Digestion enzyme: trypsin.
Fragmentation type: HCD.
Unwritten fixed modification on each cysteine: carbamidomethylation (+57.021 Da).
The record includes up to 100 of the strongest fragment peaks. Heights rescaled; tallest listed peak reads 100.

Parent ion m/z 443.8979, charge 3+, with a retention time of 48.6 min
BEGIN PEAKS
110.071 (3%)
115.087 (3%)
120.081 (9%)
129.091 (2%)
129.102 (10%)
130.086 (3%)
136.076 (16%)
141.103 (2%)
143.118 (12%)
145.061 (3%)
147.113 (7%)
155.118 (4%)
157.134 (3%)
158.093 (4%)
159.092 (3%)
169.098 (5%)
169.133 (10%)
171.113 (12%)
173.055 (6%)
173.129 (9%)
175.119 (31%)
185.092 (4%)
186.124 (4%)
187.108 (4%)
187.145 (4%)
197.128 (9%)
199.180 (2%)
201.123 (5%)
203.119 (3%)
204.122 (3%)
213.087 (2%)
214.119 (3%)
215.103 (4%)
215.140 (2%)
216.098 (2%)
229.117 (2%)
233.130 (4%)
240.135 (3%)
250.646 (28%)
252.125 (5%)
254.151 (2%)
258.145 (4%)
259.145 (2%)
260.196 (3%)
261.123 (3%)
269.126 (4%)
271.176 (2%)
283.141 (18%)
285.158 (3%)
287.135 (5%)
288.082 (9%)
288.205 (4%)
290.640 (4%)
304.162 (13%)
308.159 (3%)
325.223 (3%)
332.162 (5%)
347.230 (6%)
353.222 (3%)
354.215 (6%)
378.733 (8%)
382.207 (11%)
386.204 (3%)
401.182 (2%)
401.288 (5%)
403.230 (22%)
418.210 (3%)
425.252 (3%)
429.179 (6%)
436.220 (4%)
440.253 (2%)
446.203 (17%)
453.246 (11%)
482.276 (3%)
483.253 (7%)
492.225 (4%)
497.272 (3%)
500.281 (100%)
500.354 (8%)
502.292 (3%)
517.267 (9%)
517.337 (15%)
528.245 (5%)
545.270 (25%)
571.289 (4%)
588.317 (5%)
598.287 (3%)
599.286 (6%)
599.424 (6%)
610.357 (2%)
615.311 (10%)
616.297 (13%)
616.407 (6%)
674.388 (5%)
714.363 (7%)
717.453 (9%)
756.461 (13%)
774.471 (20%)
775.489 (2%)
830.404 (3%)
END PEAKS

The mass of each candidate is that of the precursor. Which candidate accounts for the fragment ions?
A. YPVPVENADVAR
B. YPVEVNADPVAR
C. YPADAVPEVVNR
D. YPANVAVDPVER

D: YPANVAVDPVER.

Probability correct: 99%
Fragment matches:
y1: 175.119
y2: 304.162
y3: 403.230
y4: 500.281
y4^2: 250.646
y5: 615.311
y5^2: 308.159
b2: 261.123
b3: 332.162
b4: 446.203
b5: 545.270
b8: 830.404
y1-17: 158.093
y2-17: 287.135
y3-17: 386.204
y4-18: 482.276
y4-17: 483.253
b4-17: 429.179
b5-17: 528.245
b6-17: 599.286
a2: 233.130
a4: 418.210
PA-28 internal: 141.103
VA-28 internal: 143.118
PA internal: 169.098
PV-28 internal: 169.133
VA internal: 171.113
DP-28 internal: 185.092
NV-28 internal: 186.124
VD-28 internal: 187.108
PV internal: 197.128
VE-28 internal: 201.123
DP internal: 213.087
NV internal: 214.119
VD internal: 215.103
VE internal: 229.117
PAN internal: 283.141
ANV internal: 285.158
PANV internal: 382.207
PANVA internal: 453.246
Y immonium: 136.076